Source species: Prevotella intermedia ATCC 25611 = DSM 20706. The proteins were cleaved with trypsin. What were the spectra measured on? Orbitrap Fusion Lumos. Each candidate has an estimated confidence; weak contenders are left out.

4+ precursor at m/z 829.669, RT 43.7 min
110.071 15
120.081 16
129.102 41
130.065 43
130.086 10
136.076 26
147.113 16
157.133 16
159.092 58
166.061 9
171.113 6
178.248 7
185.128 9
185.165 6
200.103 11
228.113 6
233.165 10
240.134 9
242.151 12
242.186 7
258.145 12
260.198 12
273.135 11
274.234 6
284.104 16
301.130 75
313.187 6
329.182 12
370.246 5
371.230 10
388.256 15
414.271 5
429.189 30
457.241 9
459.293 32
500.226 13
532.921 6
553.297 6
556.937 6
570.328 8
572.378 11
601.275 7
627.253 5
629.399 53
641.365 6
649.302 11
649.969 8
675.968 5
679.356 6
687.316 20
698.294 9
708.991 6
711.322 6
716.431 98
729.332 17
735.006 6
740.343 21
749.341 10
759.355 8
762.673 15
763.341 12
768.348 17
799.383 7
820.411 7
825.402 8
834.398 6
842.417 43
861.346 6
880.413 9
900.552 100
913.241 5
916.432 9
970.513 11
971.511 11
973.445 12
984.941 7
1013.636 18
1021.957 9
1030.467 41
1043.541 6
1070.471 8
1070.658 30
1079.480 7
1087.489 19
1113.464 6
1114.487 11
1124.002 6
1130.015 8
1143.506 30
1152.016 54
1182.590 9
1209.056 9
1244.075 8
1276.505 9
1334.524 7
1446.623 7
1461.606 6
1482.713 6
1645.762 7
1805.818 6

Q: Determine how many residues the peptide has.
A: 29 residues in total.

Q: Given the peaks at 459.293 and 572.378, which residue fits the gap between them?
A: Gap of 113.085 observed, consistent with residue mass 113.084 for leucine or isoleucine (L/I).

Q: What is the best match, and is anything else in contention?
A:
* YHQATQIKPDYHEAYNNWGVALSGLAQLK: 99%

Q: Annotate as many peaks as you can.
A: 147.11: y1, 260.20: y2, 388.26: y3, 459.29: y4, 572.38: y5, 629.40: y6, 716.43: y7, 900.55: y9, 301.13: b2, 429.19: b3, 500.23: b4, 601.28: b5, 729.33: b6, 842.42: b7, 970.51: b8, 1182.59: b10, 1482.71: b12, 1244.08: b21 2+, 129.10: y1-H2O, 130.09: y1-NH3, 242.19: y2-H2O, 370.25: y3-H2O, 371.23: y3-NH3, 711.32: b6-H2O, 273.14: a2, 157.13: internal AL-CO, 171.11: internal VA, 185.13: internal AL, 200.10: internal QA, 240.13: internal LSG-H2O, 242.15: internal QI, 258.15: internal LSG, 313.19: internal LAQ, 329.18: internal ALSG, 110.07: imm H, 136.08: imm Y, 159.09: imm W, 971.51: b8 M+1

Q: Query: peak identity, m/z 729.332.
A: m/z 729.332: b6, the first 6 residues (YHQATQ), charge 1+.

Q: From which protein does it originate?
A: SIR2 family protein (CTM46_03445, A0A2D3LJ49), residues 430 to 458.

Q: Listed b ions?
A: b2, b3, b4, b5, b6, b7, b8, b10, b12 and b21.

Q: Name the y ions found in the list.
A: y1, y2, y3, y4, y5, y6, y7 and y9.